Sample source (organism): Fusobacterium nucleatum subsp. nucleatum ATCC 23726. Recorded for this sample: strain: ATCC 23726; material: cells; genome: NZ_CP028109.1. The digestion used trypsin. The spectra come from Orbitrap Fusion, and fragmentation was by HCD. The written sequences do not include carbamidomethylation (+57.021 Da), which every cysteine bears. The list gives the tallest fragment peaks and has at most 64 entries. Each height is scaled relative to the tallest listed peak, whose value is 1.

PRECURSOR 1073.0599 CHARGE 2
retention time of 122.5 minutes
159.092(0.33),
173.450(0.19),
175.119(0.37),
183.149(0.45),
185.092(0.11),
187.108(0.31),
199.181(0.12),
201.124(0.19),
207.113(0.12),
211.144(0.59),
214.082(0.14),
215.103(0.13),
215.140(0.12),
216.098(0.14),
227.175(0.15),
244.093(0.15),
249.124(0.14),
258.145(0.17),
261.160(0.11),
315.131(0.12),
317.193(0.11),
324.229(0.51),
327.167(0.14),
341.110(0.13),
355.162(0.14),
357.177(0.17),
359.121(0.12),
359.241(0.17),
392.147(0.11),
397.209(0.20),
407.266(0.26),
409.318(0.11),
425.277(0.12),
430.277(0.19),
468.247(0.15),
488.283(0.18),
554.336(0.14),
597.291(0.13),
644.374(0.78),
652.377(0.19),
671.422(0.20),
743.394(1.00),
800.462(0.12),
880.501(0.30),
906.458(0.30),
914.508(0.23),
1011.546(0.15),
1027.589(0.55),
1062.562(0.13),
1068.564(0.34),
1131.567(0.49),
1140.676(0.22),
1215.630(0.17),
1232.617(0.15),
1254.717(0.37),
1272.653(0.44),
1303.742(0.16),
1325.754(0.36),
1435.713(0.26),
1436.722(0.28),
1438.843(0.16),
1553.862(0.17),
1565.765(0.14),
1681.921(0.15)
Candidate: TSGM(ox)AGADLANILNEGAILAAR (confidence 0.90)
Modified residues: oxidation on M4
Calculated mass: 2144.0896 Da
Precursor mass error: +7.3 ppm
Explained intensity: 24%
Bonds covered: 13 of 21
Protein: ATP-dependent zinc metalloprotease FtsH (hflB, D5RDE4)
Residues: 473-494
Organism: Fusobacterium nucleatum
Measured neutral mass: 2144.105 Da
Order not shown by the fragments: T1-A5, G6-A7, G16-I18
Peak annotations: 175.119: y1 | 244.093: int GAD | 315.131: int AGAD | 317.193: y3 | 357.177: int LNE | 430.277: y4 | 671.422: y7 | 800.462: y8 | 914.508: y9 | 1027.589: y10 | 1140.676: y11 | 1254.717: y12 | 1325.754: y13 | 1438.843: y14 | 1553.862: y15 | 1681.921: y17
Looks chimeric with: NGEGPSWGSSLFEDNAEYGFGMHVGVEALR, 3+, precursor 1071.49. Ions: 359.241: y3 | 488.283: y4 | 644.374: y6 | 880.501: y8 | 1011.546: y9 | 1068.564: y10 | 1215.630: y11 | 1272.653: y12 | 1435.713: y13